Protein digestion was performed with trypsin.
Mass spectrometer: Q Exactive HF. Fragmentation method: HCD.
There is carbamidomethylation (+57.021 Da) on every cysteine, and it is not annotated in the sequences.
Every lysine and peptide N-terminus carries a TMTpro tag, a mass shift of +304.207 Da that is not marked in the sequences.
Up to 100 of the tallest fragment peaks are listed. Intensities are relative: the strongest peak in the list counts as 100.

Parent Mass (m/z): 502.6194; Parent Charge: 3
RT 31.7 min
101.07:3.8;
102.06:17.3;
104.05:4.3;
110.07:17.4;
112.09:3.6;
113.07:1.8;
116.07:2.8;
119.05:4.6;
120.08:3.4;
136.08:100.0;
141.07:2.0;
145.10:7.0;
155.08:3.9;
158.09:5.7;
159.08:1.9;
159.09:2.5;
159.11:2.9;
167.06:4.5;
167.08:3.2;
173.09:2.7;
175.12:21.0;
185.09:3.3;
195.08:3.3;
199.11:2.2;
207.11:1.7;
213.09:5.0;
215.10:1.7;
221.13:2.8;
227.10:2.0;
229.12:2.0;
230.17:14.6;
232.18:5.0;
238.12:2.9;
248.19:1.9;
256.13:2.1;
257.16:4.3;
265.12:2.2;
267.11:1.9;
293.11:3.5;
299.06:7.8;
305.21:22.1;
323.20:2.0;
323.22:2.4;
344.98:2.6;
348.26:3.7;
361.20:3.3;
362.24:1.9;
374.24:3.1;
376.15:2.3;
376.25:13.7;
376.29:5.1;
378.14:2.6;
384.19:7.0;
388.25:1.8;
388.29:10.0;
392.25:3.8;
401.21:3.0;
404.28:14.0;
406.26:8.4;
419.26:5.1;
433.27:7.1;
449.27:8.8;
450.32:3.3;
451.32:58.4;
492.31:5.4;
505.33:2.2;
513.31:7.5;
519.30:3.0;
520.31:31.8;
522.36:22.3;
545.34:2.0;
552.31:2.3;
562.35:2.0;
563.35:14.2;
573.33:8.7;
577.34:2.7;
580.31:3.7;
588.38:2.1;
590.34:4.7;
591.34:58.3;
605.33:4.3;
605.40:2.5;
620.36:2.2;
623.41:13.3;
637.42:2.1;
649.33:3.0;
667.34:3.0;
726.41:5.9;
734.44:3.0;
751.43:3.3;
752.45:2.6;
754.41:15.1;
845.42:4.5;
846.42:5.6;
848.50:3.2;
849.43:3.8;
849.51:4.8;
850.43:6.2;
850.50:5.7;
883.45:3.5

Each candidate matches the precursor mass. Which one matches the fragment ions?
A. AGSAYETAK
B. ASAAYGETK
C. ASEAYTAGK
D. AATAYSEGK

Answer: A

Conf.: 0.99
Annotation: 451.32: y1 +K, 522.36: y2 +A, 623.41: y3 +T, 752.45: y4 +E, 376.25: b1 +A, 433.27: b2 +G, 520.31: b3 +S, 591.34: b4 +A, 754.41: b5 +Y, 883.45: b6 +E, 505.33: y2-NH3, 605.40: y3-H2O, 734.44: y4-H2O, 573.33: b4-H2O, 348.26: a1, 492.31: a3, 563.35: a4, 726.41: a5, 141.07: internal SA-H2O, 145.10: internal TA-CO, 155.08: internal TA-H2O, 159.08: internal SA, 173.09: internal TA, 265.12: internal YE-CO, 293.11: internal YE, 102.06: immonium E, 136.08: immonium Y, 305.21: tag ion